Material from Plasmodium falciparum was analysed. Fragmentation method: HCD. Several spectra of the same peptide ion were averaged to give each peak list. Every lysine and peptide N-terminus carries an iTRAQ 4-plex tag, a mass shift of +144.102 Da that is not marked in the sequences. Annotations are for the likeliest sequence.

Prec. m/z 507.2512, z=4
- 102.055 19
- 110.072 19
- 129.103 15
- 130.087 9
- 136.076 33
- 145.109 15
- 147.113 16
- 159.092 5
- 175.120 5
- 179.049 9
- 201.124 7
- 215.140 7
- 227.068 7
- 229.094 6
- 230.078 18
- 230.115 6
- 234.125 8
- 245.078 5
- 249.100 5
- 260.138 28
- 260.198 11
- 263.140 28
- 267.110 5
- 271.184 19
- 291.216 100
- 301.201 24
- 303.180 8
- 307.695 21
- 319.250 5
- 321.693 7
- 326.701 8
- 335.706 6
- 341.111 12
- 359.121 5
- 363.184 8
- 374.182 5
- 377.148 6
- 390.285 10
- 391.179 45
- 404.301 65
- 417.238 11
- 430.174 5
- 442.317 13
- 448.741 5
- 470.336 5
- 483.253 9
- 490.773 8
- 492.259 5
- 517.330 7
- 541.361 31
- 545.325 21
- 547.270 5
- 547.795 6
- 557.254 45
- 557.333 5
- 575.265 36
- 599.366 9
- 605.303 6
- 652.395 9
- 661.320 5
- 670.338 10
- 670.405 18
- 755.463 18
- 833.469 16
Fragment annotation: y1 (291.216) | y2 (404.301) | y3 (541.361) | y3 2+ (271.184) | y4 (670.405) | y4 2+ (335.706) | y5 (833.469) | y5 2+ (417.238) | y6 2+ (490.773) | y7 2+ (547.795) | y8 2+ (605.303) | b1 (260.138) | b2 (391.179) | b4 (575.265) | y4-H2O (652.395) | y4-H2O 2+ (326.701) | y9-NH3 2+ (661.320) | b4-H2O (557.254) | b5-H2O (670.338) | a2 (363.184) | a4 (547.270) | internal SL (201.124) | internal ED-H2O (227.068) | internal DN (230.078) | internal ED (245.078) | internal EH-H2O (249.100) | internal EH (267.110) | internal EDN-H2O (341.111) | internal EDN (359.121) | internal DNF (377.148) | internal YEH (430.174) | immonium E (102.055) | immonium H (110.072) | immonium Y (136.076) | cleaved tag (145.109)
Peptide candidates:
1. DMPSLEDNFYEHLK - secure
Modified residues: only the fixed ones
Molecular formula: C85[13C]6H136N20[15N]2O28S
Cleavages seen: 11 of 13
Order not shown by the fragments: P3-S4, L5-E6